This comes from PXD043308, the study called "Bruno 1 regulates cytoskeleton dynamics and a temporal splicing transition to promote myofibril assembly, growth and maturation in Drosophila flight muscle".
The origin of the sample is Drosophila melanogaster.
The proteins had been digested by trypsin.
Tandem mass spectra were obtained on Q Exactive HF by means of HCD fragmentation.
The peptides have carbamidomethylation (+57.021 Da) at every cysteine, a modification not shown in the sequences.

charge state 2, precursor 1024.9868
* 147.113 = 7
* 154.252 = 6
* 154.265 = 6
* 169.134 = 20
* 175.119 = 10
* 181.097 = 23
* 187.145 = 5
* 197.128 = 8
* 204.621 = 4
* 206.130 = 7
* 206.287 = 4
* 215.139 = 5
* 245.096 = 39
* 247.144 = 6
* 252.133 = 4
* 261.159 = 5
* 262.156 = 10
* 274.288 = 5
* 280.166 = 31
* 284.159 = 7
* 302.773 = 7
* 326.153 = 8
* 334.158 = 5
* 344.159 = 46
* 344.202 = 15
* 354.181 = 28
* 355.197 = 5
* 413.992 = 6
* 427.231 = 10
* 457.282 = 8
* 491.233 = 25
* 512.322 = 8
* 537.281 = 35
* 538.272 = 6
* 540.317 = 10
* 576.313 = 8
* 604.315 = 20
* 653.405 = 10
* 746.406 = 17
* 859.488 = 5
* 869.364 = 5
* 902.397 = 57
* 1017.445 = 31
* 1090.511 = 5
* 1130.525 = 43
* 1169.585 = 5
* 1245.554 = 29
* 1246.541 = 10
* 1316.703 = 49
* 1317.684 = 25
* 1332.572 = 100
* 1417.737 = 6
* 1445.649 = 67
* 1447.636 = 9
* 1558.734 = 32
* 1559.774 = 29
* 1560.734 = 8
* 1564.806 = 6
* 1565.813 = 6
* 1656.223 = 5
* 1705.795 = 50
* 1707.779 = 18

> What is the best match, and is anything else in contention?
M(+15.99)PVFLLSDLDYSDTNFR
Est. probability: 99%
Alternative assignments: nothing close

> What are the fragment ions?
175.119 y1
537.281 y4
902.397 y7
1017.445 y8
1130.525 y9
1245.554 y10
1332.572 y11
1445.649 y12
1558.734 y13
1705.795 y14
245.096 b2
344.159 b3
491.233 b4
604.315 b5
181.097 b2-CH4SO
280.166 b3-CH4SO
326.153 b3-H2O
427.231 b4-CH4SO
540.317 b5-CH4SO
653.405 b6-CH4SO
169.134 internal-PV-CO
197.128 internal-PV
247.144 internal-VF
261.159 internal-FL
457.282 internal-PVFL